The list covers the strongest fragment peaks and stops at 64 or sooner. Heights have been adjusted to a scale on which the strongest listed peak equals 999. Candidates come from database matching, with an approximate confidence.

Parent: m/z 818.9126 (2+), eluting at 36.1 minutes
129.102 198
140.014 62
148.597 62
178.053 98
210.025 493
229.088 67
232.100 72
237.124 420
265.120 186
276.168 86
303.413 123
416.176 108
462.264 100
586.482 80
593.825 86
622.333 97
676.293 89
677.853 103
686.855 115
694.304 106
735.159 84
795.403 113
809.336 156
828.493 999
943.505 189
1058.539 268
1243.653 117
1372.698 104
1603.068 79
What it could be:
1. TYEGKDDPGVLSVTR [firm]
Chemical formula: C70H113N19O26
Error: +0.1 ppm
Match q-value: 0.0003
Residues the ladder does not order: T1-Y2, P8-L11, S12-V13, T14-R15
Matched peaks: 276.17 (y2), 462.26 (y4), 828.49 (y8), 943.51 (y9), 1058.54 (y10), 593.83 (y11^2+), 1243.65 (y12), 622.33 (y12^2+), 1372.70 (y13), 686.86 (y13^2+), 265.12 (b2), 694.30 (b6), 809.34 (b7), 677.85 (y13-18^2+), 676.29 (b6-18), 237.12 (a2), 416.18 (int(GKDD))

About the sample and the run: The protease here was trypsin. Fragmentation was carried out by HCD, with Q Exactive as the instrument.